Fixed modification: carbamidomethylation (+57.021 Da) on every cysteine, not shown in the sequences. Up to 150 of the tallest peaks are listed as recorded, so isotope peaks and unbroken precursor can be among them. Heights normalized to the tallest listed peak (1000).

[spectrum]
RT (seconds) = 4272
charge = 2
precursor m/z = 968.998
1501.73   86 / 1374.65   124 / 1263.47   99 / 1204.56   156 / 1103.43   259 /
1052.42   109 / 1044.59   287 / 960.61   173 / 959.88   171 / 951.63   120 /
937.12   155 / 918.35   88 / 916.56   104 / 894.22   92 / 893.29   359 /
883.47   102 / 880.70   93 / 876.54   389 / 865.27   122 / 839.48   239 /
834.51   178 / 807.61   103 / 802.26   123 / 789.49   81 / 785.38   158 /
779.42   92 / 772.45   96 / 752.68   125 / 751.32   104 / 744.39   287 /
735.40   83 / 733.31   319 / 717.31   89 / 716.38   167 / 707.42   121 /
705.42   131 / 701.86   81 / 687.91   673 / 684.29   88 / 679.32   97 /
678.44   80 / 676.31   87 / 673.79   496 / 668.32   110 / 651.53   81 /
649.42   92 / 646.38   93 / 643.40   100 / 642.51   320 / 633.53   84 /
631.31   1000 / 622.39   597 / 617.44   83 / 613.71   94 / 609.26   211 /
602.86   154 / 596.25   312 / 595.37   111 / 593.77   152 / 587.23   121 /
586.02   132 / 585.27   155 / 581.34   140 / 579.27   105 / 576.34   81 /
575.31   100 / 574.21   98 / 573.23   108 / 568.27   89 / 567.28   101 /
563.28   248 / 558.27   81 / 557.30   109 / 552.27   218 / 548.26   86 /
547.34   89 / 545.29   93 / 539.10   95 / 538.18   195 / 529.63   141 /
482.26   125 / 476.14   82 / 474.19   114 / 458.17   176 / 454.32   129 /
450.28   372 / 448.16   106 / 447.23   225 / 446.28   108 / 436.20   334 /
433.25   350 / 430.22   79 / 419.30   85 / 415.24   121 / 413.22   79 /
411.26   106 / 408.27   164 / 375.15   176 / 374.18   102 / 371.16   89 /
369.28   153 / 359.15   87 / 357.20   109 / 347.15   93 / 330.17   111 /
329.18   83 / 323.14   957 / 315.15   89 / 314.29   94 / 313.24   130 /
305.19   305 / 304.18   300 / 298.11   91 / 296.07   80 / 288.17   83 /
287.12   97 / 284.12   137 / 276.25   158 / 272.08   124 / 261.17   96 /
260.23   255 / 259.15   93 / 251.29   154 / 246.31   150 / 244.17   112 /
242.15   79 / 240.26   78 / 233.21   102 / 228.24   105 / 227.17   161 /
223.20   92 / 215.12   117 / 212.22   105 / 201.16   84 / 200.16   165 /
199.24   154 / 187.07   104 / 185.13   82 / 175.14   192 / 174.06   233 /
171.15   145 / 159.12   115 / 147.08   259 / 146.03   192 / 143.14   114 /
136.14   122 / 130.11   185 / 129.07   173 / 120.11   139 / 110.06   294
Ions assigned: y1 +K at 147.08 | y2 +I at 260.23 | y3 +W(kyn) at 450.28 | y4 +I at 563.28 | y5 +L at 676.31 | y7 +TG at 834.51 | y9 +PI at 1044.59 | y12 +CHC at 1501.73 | y14^2 +HI at 876.54 | b3 +NAH at 323.14 | b4 +I at 436.20 | b5 +C at 596.25 | b6 +H at 733.31 | b7 +C at 893.29 | b9 +PI at 1103.43 | b11^2 +TG at 631.31 | b12 +L at 1374.65 | b12^2 at 687.91 | y1-H2O at 129.07 | y2-H2O at 242.15 | y3-NH3 at 433.25 | y4-H2O at 545.29 | b3-H2O at 305.19 | b5-NH3 at 579.27 | y10^2 or b10^2 at 602.86 | y6-NH3 or b6-NH3 at 716.38 | y10 or b10 at 1204.56 | parent-H2O^2 at 959.88 | imm H at 110.06 | b7 isotope at 894.22
First choice: NAHICHCPITGLIW(kyn)IK
ID confidence: 90%
Calculated mass: 1935.9811 Da | Explained intensity: 36% | From protein: Putative major capsid protein (SPN3US_0075, G5DEG8) | Species: Salmonella phage | Precursor neutral mass: 1935.981 Da

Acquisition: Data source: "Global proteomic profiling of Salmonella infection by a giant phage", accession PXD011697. The analysed material came from Salmonella phage SPN3US. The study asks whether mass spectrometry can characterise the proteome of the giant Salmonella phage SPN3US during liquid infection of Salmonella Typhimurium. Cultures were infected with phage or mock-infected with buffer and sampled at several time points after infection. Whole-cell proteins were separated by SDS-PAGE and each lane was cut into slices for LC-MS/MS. Sample conditions: material: cells; medium: M9CA medium with glucose. Peptides were produced with trypsin as the protease. Data were collected on Orbitrap Fusion Lumos. Fragment m/z values are accurate only to about 0.5.